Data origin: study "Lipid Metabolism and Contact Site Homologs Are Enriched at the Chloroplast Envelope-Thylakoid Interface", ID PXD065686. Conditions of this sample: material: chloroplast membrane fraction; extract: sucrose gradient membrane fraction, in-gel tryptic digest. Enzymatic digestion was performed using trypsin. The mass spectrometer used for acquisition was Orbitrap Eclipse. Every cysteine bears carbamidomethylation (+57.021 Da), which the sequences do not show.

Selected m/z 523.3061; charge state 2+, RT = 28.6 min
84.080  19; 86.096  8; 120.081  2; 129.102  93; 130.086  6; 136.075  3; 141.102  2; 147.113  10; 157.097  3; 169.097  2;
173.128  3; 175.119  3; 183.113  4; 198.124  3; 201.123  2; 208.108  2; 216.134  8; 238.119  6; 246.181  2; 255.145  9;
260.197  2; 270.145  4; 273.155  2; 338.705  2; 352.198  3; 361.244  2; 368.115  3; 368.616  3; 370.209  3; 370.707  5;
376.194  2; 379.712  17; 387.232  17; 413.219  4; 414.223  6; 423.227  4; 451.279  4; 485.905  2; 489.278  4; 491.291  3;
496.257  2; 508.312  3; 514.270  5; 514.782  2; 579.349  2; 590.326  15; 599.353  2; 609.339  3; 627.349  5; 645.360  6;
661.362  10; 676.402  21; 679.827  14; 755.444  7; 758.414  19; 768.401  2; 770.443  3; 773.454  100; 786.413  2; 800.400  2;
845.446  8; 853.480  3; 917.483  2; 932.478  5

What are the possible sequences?
GSKPPAFTLK (99%)

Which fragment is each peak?
y7 = 773.454 | y1-H2O = 129.102 | y6 = 676.402 | imm(K-NH3) = 84.080 | a8 = 758.414 | y7(2+) = 387.232 | y1 = 147.113 | b3-H2O = 255.145 | imm(L/I) = 86.096 | int. SK = 216.134 | y7-H2O = 755.444 | y1-NH3 = 130.086 | int. PPAFTL = 627.349 | y8(2+) = 451.279 | int. PPAF = 413.219 | y4-NH3 = 491.291 | int. SK-H2O = 198.124 | b4 = 370.209 | b4-H2O = 352.198 | y4 = 508.312 | int. PA = 169.097 | y5 = 579.349 | int. PA-CO = 141.102 | b8 = 786.413 | y3 = 361.244 | b3 = 273.155 | imm(F) = 120.081 | y6(2+) = 338.705 | y2 = 260.197 | b8-H2O = 768.401

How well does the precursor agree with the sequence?
Calc. m/z 523.3057, error +0.8 ppm.